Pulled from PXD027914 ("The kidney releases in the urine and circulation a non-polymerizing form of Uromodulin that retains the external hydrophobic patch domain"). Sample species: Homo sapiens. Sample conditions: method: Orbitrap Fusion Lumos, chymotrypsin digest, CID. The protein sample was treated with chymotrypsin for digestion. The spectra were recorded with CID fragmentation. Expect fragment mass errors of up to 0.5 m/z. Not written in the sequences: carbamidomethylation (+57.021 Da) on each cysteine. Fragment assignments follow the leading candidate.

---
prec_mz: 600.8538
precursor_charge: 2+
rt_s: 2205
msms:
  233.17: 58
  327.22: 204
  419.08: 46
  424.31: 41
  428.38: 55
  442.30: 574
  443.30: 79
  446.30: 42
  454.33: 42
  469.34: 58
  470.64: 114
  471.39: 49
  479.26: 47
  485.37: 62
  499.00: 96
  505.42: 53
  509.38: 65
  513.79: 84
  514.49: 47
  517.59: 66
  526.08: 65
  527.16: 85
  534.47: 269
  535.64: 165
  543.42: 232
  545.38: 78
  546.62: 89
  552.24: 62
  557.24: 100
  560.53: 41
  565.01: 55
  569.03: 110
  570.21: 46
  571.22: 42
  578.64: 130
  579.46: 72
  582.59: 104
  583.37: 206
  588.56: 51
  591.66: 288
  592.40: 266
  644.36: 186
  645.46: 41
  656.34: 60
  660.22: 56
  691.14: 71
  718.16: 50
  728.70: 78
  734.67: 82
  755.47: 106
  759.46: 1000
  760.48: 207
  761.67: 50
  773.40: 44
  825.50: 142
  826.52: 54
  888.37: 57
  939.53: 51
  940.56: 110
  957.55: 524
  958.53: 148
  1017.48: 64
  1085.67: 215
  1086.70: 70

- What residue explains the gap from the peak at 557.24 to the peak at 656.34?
  The residue mass of valine (V) is 99.07, which matches the gap of 99.10.

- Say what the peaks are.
  759.46 (b7), 442.30 (y4), 957.55 (b9), 591.66 (precursor-H2O++), 543.42 (b10++), 1085.67 (b10), 760.48 (b7 13C), 327.22 (y3-H2O), 644.36 (b6), 958.53 (b9 13C), 940.56 (y9), 755.47 (y7), 557.24 (y5), 443.30 (y4 13C), 545.38 (b5), 1086.70 (b10 13C), 656.34 (y6), 233.17 (a2), 428.38 (b4-H2O), 939.53 (b9-H2O), 446.30 (b4), 424.31 (y4-H2O), 645.46 (b6 13C)

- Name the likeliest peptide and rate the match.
  FLGKVVDPTKP
Estimated confidence: 99%

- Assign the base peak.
  The signal at m/z 759.46 is annotated b7: the first 7 residues (FLGKVVD), charge 1+.

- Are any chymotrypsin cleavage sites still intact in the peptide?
  Yes, 2; the enzyme did not cut after F1 and L2.

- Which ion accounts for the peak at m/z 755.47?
  Identity of m/z 755.47: y7 - the last 7 residues (VVDPTKP), charge 1+.